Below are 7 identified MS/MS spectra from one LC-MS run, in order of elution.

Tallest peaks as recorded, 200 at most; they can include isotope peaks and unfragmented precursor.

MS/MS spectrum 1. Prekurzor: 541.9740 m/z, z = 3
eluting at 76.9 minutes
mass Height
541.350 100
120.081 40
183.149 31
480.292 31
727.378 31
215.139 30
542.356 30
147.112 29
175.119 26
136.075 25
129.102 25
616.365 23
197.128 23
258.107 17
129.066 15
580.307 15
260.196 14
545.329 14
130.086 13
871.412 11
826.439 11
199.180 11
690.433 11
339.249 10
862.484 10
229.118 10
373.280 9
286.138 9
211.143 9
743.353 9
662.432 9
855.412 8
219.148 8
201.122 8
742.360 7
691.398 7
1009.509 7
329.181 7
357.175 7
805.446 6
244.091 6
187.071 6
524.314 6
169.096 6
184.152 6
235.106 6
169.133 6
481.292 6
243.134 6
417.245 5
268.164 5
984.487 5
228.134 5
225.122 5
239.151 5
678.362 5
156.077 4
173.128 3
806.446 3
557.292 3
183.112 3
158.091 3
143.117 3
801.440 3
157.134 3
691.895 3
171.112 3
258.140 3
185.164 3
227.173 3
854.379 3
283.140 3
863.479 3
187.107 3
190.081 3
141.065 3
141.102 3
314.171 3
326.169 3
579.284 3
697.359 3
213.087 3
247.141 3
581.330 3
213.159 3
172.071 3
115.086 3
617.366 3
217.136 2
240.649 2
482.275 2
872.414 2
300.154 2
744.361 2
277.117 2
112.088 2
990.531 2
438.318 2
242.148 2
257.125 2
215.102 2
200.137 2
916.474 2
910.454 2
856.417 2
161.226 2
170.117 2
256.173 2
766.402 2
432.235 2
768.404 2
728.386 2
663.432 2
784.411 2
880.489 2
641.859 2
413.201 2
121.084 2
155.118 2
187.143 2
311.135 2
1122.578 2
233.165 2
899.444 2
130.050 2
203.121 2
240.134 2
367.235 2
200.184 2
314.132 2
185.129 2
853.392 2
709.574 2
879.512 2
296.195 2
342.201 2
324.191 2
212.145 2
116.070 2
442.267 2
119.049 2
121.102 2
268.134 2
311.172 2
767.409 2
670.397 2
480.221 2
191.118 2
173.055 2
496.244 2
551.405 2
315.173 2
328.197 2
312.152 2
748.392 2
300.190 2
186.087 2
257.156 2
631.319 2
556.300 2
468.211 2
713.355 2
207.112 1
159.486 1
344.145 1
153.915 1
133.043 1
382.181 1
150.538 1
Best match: ELVRPIN[+0.9840]GQAGDLLK
Certainty: near certain
Calculated monoisotopic mass: 1622.8992 Da | Bond coverage: 10 of 14
Peak labels: y1 = 147.11; y2 = 260.20; y3 = 373.28; y3++ = 187.14; y5 = 545.33; y6 = 616.37; y8 = 801.44; y9 = 916.47; y12++ = 641.86; y13++ = 691.40; b2 = 243.13; b3 = 342.20; b8 = 880.49; y1-H2O = 129.10; y1-NH3 = 130.09; y8-NH3 = 784.41; y9-NH3 = 899.44; b2-H2O = 225.12; b3-H2O = 324.19; b4-H2O = 480.29; b4-H2O++ = 240.65; b6-H2O = 690.43; b7-H2O = 805.45; b8-H2O = 862.48; b8-NH3++ = 432.24; b9-H2O = 990.53; a2 = 215.14; internal-AGD = 244.09; internal-GQA = 257.13; internal-IN[+0.9840]G = 286.14; internal-PIN[+0.9840] = 326.17; internal-AGDL = 357.18; internal-RPIN[+0.9840] = 482.28; imm R-NH3 = 112.09; b4-H2O 13C = 481.29; y6 13C = 617.37; y13++ 13C = 691.90; b7-H2O 13C = 806.45; b8-H2O 13C = 863.48

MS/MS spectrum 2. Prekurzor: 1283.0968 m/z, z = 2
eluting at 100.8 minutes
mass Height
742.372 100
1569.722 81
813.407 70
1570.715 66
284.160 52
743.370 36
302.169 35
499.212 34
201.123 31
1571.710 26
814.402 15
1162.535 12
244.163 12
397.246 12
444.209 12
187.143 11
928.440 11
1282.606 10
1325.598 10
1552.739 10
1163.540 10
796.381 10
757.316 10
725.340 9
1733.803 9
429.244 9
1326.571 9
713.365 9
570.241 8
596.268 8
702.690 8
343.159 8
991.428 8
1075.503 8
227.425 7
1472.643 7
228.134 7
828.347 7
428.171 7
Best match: TVTIGGDSTYPFYSFDAPSENAPK as its M+1 isotope
Certainty: near certain
Calculated monoisotopic mass: 2563.1755 Da | Bond coverage: 11 of 23
Peak labels: y2 = 244.16; y4 = 429.24; y7 = 742.37; y8 = 813.41; y9 = 928.44; y10 = 1075.50; y11 = 1162.54; y12 = 1325.60; y14 = 1569.72; b2 = 201.12; b3 = 302.17; y7-NH3 = 725.34; y8-NH3 = 796.38; b3-H2O = 284.16; b4-H2O = 397.25; prec++ = 1282.61; internal-IGG = 228.13; internal-IGGD = 343.16; internal-PSEN = 428.17; internal-PSENA = 499.21; internal-PSENAP = 596.27; internal-PFYSFD = 757.32; y7 13C = 743.37; y8 13C = 814.40; y11 13C = 1163.54; y14 13C = 1570.72; y14 13C2 = 1571.71

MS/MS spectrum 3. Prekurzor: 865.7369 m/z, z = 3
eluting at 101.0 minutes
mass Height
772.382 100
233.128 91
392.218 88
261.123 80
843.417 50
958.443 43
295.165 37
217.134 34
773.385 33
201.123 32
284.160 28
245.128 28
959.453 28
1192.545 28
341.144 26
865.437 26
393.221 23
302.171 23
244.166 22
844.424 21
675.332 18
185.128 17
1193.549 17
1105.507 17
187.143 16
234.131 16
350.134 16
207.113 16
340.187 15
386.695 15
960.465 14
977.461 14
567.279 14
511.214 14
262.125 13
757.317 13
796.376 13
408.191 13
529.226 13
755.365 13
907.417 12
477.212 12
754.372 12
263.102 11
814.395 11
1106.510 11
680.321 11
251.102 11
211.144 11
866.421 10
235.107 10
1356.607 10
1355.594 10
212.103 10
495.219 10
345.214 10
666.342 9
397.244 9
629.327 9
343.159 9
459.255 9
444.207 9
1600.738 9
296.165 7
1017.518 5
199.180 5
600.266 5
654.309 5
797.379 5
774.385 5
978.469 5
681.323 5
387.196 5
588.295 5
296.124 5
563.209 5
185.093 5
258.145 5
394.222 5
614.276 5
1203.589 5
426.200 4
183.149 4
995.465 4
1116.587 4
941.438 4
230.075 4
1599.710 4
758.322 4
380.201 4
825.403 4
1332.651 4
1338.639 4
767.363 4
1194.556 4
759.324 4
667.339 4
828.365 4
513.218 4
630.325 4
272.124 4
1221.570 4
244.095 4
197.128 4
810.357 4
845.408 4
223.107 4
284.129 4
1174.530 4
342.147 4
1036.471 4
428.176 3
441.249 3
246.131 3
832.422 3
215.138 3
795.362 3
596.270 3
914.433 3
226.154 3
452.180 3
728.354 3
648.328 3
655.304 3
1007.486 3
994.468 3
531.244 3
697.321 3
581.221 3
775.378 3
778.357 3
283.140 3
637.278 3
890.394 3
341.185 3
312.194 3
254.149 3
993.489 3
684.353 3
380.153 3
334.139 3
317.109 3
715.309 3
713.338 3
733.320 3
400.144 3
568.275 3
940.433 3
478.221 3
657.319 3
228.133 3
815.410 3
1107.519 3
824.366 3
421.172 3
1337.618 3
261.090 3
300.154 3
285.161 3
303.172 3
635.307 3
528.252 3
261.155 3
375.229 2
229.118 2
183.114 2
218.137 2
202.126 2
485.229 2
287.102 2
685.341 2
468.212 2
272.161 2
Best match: TVTIGGDSTYPFYSFDAPSENTPK as its M+1 isotope
Certainty: near certain
Calculated monoisotopic mass: 2593.1860 Da | Bond coverage: 14 of 23
Peak labels: y2 = 244.17; y3 = 345.21; y4 = 459.26; y5 = 588.30; y6 = 675.33; y7 = 772.38; y7++ = 386.70; y8 = 843.42; y9 = 958.44; y10 = 1105.51; y11 = 1192.55; y12 = 1355.59; y14 = 1599.71; b2 = 201.12; b3 = 302.17; b10 = 995.47; y2-H2O = 226.15; y4-H2O = 441.25; y6-H2O = 657.32; y7-H2O = 754.37; y7-NH3 = 755.37; y8-H2O = 825.40; y9-H2O = 940.43; y11-H2O = 1174.53; y12-H2O = 1337.62; b2-H2O = 183.11; b3-H2O = 284.16; b4-H2O = 397.24; b8-H2O = 713.34; b9-H2O = 814.40; b10-H2O = 977.46; b12-H2O = 1221.57; internal-IGG = 228.13; internal-GGD = 230.08; internal-TIG-H2O = 254.15; internal-TIG = 272.16; internal-DAP = 284.13; internal-GGDS = 317.11; internal-FDA = 334.14; internal-IGGD = 343.16; internal-SFD = 350.13; internal-YPF = 408.19; internal-SFDA = 421.17; internal-PSEN = 428.18; internal-PFYS = 495.22; internal-PSENT = 529.23; internal-PFYSFD = 757.32; b2 13C = 202.13; b3-H2O 13C = 285.16; b3 13C = 303.17; y7++ 13C = 387.20; internal-PFYSFD 13C = 758.32; internal-PFYSFD 13C2 = 759.32; y7 13C = 773.39; y7 13C2 = 774.39; y7 13C3 = 775.38; b9-H2O 13C = 815.41; y8 13C = 844.42; y9-H2O 13C = 941.44; y9 13C = 959.45; y9 13C2 = 960.47; b10-H2O 13C = 978.47; y10 13C = 1106.51; y10 13C2 = 1107.52; y11 13C = 1193.55; y11 13C2 = 1194.56; y12-H2O 13C = 1338.64; y12 13C = 1356.61; y14 13C = 1600.74

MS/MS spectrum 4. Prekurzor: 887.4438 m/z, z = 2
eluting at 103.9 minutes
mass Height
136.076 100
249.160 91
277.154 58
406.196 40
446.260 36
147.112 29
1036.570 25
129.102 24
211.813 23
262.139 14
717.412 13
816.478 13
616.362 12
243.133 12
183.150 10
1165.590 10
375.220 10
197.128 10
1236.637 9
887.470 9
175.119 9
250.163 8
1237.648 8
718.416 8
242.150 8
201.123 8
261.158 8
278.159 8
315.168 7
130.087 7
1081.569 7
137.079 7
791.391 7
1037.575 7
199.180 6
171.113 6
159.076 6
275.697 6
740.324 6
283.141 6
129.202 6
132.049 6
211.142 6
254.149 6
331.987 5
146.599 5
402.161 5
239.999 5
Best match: YLEMAEGYVTGIALDK as its M+1 isotope
Certainty: near certain
Calculated monoisotopic mass: 1771.8702 Da | Bond coverage: 11 of 15
Peak labels: y1 = 147.11; y2 = 262.14; y3 = 375.22; y4 = 446.26; y6 = 616.36; y7 = 717.41; y8 = 816.48; y10 = 1036.57; y12 = 1236.64; b2 = 277.15; b3 = 406.20; y1-H2O = 129.10; y1-NH3 = 130.09; a2 = 249.16; internal-TG = 159.08; internal-GI = 171.11; internal-VT = 201.12; internal-GIA = 242.15; internal-LE = 243.13; imm Y = 136.08; imm Y 13C = 137.08; a2 13C = 250.16; b2 13C = 278.16; y7 13C = 718.42; y10 13C = 1037.58; y12 13C = 1237.65

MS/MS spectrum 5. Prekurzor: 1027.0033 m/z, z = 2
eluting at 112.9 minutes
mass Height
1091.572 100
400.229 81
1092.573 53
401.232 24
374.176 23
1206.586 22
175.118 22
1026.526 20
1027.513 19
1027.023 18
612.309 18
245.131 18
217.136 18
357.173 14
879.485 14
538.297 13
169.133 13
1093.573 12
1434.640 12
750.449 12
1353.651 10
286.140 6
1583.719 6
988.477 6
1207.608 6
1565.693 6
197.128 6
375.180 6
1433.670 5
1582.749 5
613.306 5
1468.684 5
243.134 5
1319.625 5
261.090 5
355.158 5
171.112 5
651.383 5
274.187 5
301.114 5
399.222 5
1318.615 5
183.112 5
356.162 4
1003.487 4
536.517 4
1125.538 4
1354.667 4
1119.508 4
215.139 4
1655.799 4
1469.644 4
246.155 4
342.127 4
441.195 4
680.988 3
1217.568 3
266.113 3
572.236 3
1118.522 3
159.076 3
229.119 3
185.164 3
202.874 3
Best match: LGIDANDFDPDEVITYVR as its M+1 isotope
Certainty: near certain
Calculated monoisotopic mass: 2050.9848 Da | Bond coverage: 13 of 17
Peak labels: y1 = 175.12; y2 = 274.19; y4 = 538.30; y5 = 651.38; y6 = 750.45; y7 = 879.49; y9 = 1091.57; y10 = 1206.59; y11 = 1353.65; y12 = 1468.68; y13 = 1582.75; b2 = 171.11; b4 = 399.22; y13-NH3 = 1565.69; internal-IT-H2O = 197.13; internal-IT = 215.14; internal-ID = 229.12; internal-GID = 286.14; internal-DAN = 301.11; internal-PDE = 342.13; internal-GIDA = 357.17; internal-PDEV = 441.20; y9 13C = 1092.57; y9 13C2 = 1093.57; y10 13C = 1207.61; y11 13C = 1354.67

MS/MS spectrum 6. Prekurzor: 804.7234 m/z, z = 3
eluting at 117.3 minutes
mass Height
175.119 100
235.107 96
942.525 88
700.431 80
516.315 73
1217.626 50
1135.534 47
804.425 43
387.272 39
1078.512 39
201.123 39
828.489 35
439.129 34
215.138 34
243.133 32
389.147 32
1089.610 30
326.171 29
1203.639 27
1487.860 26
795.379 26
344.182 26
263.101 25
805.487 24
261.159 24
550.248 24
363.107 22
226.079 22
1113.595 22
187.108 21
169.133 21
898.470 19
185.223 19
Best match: LC[+57.0215]DYIEEDGLNFNQALELVR as its M+1 isotope
Certainty: very likely
Calculated monoisotopic mass: 2410.1475 Da | Bond coverage: 9 of 19
Peak labels: y1 = 175.12; y3 = 387.27; y4 = 516.32; y6 = 700.43; y7 = 828.49; y8 = 942.53; y9 = 1089.61; y10 = 1203.64; b3 = 389.15; internal-IE-CO = 215.14; internal-IE = 243.13; internal-C[+57.0215]DY = 439.13

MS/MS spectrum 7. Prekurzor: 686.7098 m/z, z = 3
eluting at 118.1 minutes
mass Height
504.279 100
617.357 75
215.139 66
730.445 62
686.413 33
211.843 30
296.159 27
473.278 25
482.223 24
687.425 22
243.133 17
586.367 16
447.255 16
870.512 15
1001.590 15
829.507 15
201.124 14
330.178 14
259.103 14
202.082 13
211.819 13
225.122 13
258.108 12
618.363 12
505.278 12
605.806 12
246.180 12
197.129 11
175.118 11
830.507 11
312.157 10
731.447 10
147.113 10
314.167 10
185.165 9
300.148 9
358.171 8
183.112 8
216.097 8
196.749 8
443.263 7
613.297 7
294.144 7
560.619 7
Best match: ELAADLNTEVTAVLLGSNVK as its M+1 isotope
Certainty: near certain
Calculated monoisotopic mass: 2056.1052 Da | Bond coverage: 10 of 19
Peak labels: y1 = 147.11; y2 = 246.18; y4 = 447.26; y5 = 504.28; y6 = 617.36; y7 = 730.45; y8 = 829.51; y10 = 1001.59; b2 = 243.13; b3 = 314.17; b2-H2O = 225.12; b3-H2O = 296.16; b5-H2O = 482.22; a2 = 215.14; internal-VT-H2O = 183.11; internal-VT = 201.12; internal-SN = 202.08; internal-NT = 216.10; internal-AAD = 258.11; internal-GSN = 259.10; internal-GSNV = 358.17; y5 13C = 505.28; y6 13C = 618.36; y7 13C = 731.45; y8 13C = 830.51

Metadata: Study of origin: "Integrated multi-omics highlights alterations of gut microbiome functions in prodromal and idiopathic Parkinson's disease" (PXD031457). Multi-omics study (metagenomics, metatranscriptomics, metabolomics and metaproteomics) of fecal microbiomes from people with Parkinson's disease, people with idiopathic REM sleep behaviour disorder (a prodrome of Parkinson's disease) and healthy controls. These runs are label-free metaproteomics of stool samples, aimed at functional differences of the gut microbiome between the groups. Experimental condition: organism: human gut metagenome; material: feces. Peptides were generated by digestion with trypsin. Spectra were acquired on Q Exactive HF.